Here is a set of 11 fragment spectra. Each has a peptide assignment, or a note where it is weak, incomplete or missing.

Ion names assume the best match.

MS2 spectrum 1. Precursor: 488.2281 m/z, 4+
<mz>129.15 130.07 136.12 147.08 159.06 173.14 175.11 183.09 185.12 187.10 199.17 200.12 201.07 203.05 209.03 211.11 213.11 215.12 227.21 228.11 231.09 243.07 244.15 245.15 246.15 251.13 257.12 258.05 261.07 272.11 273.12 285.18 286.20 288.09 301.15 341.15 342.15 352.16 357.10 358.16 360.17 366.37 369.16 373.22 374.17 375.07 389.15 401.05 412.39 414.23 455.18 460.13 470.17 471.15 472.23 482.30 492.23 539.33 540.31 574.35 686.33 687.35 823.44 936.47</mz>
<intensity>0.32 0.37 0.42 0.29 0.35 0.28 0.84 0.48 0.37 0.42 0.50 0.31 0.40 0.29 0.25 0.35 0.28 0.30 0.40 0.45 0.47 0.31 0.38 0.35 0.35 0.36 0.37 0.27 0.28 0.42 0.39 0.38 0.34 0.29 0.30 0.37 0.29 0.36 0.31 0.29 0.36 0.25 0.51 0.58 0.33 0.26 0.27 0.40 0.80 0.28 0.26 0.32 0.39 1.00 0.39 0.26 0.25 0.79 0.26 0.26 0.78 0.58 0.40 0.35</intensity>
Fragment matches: none
Interpretation: no peptide assigned

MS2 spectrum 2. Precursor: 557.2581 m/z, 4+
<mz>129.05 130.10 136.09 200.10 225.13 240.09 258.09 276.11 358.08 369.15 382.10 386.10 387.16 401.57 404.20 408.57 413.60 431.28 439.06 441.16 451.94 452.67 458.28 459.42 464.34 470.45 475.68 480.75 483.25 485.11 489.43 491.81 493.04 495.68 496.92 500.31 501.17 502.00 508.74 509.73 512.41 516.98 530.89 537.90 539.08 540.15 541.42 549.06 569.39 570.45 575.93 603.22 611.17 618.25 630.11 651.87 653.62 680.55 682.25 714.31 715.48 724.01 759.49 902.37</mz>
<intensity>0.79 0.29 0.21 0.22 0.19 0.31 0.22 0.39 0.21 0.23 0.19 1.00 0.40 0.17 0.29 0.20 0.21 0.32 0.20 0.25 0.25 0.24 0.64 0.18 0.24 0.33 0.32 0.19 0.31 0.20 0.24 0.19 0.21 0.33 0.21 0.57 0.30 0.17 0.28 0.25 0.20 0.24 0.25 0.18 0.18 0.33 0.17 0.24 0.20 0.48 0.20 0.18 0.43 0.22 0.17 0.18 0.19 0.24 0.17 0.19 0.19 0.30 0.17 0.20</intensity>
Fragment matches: {"276.11": "y2", "404.20": "y3", "618.25": "y5", "200.10": "b2", "386.10": "b4", "483.25": "b5", "611.17": "b6", "682.25": "b7", "495.68": "b10++", "129.05": "y1-H2O", "258.09": "y2-H2O", "500.31": "y4-NH3", "651.87": "y11-H3PO4++", "724.01": "y13-H3PO4++", "759.49": "y14-H3PO4++", "369.15": "b4-NH3", "570.45": "y10-H3PO4++ or b16+++", "136.09": "Y immonium"}
Interpretation: KADAPQASGYHS[Phospho]EGETLKEK
Estimated confidence: likely, 80%
Also possible: KADAPQASGYHSEGET[Phospho]LKEK (unlikely, 15%)

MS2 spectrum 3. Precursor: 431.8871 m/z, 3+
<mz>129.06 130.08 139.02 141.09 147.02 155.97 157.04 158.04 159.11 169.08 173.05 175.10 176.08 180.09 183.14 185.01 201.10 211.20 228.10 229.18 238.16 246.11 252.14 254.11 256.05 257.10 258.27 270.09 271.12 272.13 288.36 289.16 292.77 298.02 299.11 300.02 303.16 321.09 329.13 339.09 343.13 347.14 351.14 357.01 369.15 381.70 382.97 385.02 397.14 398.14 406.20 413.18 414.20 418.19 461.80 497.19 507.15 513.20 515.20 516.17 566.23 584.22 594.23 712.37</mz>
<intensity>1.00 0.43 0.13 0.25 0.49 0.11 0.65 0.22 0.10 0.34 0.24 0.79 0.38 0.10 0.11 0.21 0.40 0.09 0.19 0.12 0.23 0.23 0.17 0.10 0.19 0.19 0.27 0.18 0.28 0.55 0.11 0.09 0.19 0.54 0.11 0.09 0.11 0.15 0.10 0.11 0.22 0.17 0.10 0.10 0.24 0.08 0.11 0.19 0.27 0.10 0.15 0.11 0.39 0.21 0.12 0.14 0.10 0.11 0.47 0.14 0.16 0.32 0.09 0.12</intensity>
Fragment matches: {"147.02": "y1", "246.11": "y2", "347.14": "y3", "418.19": "y4", "515.20": "y5", "185.01": "b2", "256.05": "b3", "385.02": "b4", "129.06": "y1-H2O", "329.13": "y3-H2O", "497.19": "y5-H2O", "712.37": "y7-H3PO4", "157.04": "a2", "228.10": "a3 or y2-H2O", "406.20": "y8-H3PO4++ or y7++", "516.17": "y5 M+1"}
Interpretation: SPAEVKS[Phospho]PATVK
Estimated confidence: probable, 90%
Also possible: S[Phospho]PAEVKSPATVK (unlikely, 5%)
Intensity explained: 32%

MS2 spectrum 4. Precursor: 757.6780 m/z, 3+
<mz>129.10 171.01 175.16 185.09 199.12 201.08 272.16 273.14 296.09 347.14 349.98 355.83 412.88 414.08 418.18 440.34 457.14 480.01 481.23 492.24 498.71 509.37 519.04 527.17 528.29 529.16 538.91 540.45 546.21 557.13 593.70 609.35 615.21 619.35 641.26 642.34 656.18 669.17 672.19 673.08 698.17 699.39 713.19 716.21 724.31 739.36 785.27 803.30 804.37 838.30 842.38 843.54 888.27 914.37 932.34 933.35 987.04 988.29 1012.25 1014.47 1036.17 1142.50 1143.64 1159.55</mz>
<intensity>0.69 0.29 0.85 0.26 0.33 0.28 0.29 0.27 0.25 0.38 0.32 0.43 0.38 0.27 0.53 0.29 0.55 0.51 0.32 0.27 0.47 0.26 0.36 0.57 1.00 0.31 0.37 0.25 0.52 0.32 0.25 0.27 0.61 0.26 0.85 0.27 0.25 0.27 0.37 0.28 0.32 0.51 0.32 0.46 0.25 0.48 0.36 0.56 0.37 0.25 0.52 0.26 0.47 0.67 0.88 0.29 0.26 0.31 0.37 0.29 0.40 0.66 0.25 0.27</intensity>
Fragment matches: {"175.16": "y1", "347.14": "y3", "418.18": "y4", "546.21": "y5", "713.19": "y6", "457.14": "b5", "528.29": "b6", "641.26": "b7", "842.38": "b9", "1014.47": "b11", "1142.50": "b13", "272.16": "y2-H2O", "615.21": "y6-H3PO4", "716.21": "y7-H3PO4", "803.30": "y8-H3PO4", "932.34": "y9-H3PO4", "1159.55": "y12-H3PO4", "529.16": "b6 M+1", "642.34": "b7 M+1", "804.37": "y8-H3PO4 M+1", "843.54": "b9 M+1", "933.35": "y9-H3PO4 M+1", "1143.64": "b13 M+1"}
Interpretation: KAEGAALSNATGAVESTS[Phospho]QAGDR
Estimated confidence: probable, 95%
Intensity explained: 44%

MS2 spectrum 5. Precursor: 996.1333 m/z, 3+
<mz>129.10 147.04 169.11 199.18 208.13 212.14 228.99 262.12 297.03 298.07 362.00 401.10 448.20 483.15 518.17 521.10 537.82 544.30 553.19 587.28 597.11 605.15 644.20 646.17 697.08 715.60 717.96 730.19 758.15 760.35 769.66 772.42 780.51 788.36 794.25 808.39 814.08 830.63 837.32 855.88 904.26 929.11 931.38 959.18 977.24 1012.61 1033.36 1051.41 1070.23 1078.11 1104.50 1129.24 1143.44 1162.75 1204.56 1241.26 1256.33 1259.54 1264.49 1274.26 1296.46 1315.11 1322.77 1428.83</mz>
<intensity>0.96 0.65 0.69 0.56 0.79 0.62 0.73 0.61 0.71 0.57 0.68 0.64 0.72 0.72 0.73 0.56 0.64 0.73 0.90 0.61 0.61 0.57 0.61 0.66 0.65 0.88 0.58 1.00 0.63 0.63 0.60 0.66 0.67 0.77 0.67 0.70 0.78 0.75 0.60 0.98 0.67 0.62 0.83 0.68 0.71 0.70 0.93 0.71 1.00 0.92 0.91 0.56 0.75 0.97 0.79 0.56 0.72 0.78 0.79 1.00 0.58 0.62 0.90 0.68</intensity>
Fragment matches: none
Interpretation: unknown

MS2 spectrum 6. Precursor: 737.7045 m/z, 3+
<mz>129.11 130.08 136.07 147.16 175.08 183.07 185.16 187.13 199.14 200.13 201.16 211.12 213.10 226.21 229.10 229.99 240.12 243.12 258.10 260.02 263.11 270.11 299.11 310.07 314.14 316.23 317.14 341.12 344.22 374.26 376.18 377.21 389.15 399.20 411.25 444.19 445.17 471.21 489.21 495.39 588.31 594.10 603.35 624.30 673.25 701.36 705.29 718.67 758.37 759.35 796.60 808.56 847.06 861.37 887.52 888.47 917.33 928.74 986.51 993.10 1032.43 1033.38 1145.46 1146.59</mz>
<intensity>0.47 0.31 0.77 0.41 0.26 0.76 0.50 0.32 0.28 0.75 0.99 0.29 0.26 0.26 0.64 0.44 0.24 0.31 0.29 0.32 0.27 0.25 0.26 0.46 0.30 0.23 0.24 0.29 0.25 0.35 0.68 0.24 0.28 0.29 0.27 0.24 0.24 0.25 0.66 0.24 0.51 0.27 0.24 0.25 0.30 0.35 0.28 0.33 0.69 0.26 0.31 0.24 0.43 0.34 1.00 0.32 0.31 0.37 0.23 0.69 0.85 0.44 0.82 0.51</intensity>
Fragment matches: none
Interpretation: unidentified

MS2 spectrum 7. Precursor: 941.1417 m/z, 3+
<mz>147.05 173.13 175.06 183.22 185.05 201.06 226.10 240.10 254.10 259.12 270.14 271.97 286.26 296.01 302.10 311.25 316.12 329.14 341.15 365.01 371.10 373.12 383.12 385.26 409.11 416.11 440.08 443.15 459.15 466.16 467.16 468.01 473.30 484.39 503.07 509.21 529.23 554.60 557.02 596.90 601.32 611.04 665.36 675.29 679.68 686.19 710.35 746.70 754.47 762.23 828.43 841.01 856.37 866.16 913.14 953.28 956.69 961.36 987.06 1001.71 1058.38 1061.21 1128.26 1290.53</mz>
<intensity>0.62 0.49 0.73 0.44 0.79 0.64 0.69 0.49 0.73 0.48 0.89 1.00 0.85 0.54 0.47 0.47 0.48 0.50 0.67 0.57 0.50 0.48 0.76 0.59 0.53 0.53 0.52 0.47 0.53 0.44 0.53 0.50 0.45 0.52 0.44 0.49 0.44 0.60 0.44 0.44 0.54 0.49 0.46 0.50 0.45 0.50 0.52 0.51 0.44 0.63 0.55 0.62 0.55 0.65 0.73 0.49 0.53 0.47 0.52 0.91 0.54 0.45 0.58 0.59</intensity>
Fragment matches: none
Interpretation: no peptide assigned

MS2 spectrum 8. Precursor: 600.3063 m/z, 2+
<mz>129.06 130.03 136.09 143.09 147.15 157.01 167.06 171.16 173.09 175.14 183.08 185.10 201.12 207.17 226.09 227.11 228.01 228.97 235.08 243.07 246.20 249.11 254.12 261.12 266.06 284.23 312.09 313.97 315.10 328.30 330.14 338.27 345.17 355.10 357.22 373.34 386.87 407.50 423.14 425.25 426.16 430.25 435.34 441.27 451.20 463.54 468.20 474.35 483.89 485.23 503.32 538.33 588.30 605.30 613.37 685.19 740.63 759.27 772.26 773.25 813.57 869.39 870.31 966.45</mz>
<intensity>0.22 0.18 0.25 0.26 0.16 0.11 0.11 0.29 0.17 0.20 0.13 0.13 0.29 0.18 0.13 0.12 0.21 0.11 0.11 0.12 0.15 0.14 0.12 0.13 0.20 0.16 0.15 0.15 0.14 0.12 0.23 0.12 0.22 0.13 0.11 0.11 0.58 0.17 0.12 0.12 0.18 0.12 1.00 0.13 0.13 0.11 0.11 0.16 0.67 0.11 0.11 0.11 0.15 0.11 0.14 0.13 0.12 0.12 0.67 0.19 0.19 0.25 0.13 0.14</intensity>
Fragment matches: none
Interpretation: no reliable match

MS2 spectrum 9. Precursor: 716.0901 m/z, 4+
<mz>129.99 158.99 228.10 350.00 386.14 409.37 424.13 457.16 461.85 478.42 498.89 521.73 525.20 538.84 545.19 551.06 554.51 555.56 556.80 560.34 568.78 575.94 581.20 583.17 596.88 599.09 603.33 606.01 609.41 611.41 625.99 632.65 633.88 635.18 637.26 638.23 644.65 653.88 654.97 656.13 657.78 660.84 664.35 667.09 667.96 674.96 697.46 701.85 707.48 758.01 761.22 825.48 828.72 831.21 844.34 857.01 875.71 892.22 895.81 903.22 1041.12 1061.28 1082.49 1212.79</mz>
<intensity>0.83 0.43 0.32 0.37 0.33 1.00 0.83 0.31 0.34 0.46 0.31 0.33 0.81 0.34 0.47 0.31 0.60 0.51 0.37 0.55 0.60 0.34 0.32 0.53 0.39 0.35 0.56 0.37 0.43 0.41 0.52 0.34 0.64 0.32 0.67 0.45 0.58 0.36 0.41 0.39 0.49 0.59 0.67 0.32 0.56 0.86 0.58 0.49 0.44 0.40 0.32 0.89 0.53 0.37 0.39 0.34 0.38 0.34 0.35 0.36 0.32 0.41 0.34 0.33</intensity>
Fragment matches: none
Interpretation: unassigned

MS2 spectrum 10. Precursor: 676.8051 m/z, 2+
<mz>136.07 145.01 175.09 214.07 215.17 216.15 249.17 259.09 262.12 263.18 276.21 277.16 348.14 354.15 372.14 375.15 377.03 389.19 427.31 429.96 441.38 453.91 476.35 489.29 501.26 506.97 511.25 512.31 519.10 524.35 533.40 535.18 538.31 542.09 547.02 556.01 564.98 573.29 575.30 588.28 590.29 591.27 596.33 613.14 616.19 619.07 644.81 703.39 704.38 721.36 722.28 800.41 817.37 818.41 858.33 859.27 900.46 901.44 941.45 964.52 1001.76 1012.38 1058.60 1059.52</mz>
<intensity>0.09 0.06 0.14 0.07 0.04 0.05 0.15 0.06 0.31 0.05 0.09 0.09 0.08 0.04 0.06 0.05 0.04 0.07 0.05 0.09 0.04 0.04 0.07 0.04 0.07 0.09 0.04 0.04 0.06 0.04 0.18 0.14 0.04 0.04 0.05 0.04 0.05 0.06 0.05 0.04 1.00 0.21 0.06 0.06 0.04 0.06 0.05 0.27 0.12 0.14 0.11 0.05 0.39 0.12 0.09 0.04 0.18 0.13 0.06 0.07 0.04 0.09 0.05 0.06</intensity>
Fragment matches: none
Interpretation: no confident match

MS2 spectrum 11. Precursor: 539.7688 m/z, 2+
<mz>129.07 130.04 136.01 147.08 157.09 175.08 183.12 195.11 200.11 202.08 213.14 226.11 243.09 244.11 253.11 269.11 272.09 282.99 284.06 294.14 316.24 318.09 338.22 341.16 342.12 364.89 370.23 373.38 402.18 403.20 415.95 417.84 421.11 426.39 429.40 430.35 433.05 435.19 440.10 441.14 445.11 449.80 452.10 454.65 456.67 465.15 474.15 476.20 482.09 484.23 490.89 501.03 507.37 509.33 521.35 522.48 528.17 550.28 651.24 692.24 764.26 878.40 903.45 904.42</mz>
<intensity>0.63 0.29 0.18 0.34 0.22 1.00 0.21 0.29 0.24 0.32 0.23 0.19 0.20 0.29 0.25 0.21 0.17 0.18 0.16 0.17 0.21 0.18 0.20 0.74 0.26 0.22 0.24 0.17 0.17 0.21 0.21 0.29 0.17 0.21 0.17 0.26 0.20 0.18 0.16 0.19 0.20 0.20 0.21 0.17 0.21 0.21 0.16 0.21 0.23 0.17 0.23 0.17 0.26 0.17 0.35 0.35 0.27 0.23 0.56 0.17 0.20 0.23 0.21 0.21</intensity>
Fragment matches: {"147.08": "y1", "244.11": "y2", "651.24": "y5", "878.40": "y7", "129.07": "y1-H2O", "226.11": "y2-H2O", "183.12": "b2-H2O", "490.89": "p-H3PO4++"}
Interpretation: LSRAEPT[Phospho]PK
Estimated confidence: probable, 90%
Intensity explained: 17%

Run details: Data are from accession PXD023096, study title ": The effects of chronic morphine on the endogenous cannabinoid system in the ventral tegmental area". Organism: Rattus norvegicus. Measurements were performed with Orbitrap Fusion Lumos as the instrument. Fragment tolerance: 0.5 m/z.